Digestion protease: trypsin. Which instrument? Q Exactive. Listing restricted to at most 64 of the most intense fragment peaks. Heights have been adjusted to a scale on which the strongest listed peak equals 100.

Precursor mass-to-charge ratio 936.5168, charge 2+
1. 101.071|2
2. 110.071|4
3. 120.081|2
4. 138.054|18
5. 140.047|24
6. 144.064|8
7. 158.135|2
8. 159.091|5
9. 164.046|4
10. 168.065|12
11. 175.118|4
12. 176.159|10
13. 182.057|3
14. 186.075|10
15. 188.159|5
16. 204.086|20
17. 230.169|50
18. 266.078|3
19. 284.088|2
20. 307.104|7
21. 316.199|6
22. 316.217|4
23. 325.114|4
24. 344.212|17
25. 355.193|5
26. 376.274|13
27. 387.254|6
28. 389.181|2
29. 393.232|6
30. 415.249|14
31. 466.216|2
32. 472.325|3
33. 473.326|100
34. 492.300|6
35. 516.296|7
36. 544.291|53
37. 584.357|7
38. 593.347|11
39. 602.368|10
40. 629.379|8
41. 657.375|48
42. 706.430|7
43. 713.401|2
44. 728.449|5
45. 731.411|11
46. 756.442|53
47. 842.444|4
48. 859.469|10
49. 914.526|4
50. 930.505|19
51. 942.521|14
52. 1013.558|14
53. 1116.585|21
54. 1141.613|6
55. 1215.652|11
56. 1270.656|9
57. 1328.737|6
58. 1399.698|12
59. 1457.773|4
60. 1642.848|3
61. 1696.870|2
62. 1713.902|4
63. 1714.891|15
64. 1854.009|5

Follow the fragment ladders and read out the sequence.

The precursor has m/z 936.5168 and charge 2+, which gives a neutral mass of 1871.019 Da.

y-ion ladder, read starting at the C-terminus, from H2O plus a proton (19.018):
y1 376.274: +357.256 = K(+229.16)
y2 473.326: +97.052 = P
y3 602.368: +129.042 = E
y4 731.411: +129.043 = E
y5 859.469: +128.058 = Q
y6 930.505: +71.036 = A
y7 1116.585: +186.080 = W
y8 1215.652: +99.067 = V
y9 1328.737: +113.085 = L/I
y10 1457.773: +129.036 = E
What is left from the last y ion to MH+: 414.25 = a gap that fits A + N, or G + Q, after taking off the terminal +229.16 (order open)

The b ladder begins at 1.007 (a proton) and is read from the N-terminus:
b1 344.212: +343.205 = N with the terminal +229.16
b2 415.249: +71.037 = A
b3 544.291: +129.042 = E
b4 657.375: +113.084 = L/I
b5 756.442: +99.067 = V
b6 942.521: +186.079 = W
b7 1013.558: +71.037 = A
b8 1141.613: +128.055 = Q
b9 1270.656: +129.043 = E
b10 1399.698: +129.042 = E
From the final b ion to the whole peptide (MH+ minus water): 454.32 = a gap that fits K(+229.16) + P (order open)

We match the spectrum to [TMT6plex]-NAEIVWAQEEPK[TMT6plex], calculated mass 1871.019 Da. Caveat: nothing in these steps tells L from I.

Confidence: 0.99
Peak assignments:
101.071,imm. Q
159.091,imm. W
230.169,tag ion
316.217,a1
344.212,b1
376.274,y1
387.254,a2
415.249,b2
473.326,y2
516.296,a3
544.291,b3
584.357,y3-H2O
602.368,y3
629.379,a4
657.375,b4
713.401,y4-H2O
728.449,a5
731.411,y4
756.442,b5
842.444,y5-NH3
859.469,y5
914.526,a6
930.505,y6
942.521,b6
1013.558,b7
1116.585,y7
1141.613,b8
1215.652,y8
1270.656,b9
1328.737,y9
1399.698,b10
1457.773,y10